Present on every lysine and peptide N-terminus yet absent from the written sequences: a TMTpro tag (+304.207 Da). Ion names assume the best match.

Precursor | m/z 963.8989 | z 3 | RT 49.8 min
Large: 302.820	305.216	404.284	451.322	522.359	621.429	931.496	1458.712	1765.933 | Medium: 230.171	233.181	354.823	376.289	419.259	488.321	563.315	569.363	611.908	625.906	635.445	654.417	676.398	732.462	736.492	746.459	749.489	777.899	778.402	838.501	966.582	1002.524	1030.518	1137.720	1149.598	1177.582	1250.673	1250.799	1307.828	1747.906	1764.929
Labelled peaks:
451.322,y1
522.359,y2
635.445,y3
736.492,y4
966.582,y6
1137.720,b5
569.363,b5^2+
1250.799,b6
625.906,b6^2+
1307.828,b7
654.417,b7^2+
746.459,b9^2+
838.501,b11-H2O^2+
305.216,intact tag
Rank 1: KEITGIGPSTTTETETIAK
How sure: high, 99%
PTMs: only the fixed ones
Precursor mass error: +7.6 ppm
Explained intensity: 43%
Backbone bonds with an ion: 9 of 18
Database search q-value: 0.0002
From protein: Vacuolar protein sorting-associated protein 26A (Vps26a, P40336)
Organism: Mus musculus
Order taken from the database: K1-G5, P8-S9, T10-E13, T14-E15

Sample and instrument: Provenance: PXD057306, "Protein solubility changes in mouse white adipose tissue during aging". The origin of the sample is Mus musculus. The sample: run type: fraction series; material: white adipose tissue; fraction: basic pH reverse phase fraction 34. The sample was digested using trypsin. Acquisition details: instrument Q Exactive HF, fragmentation HCD.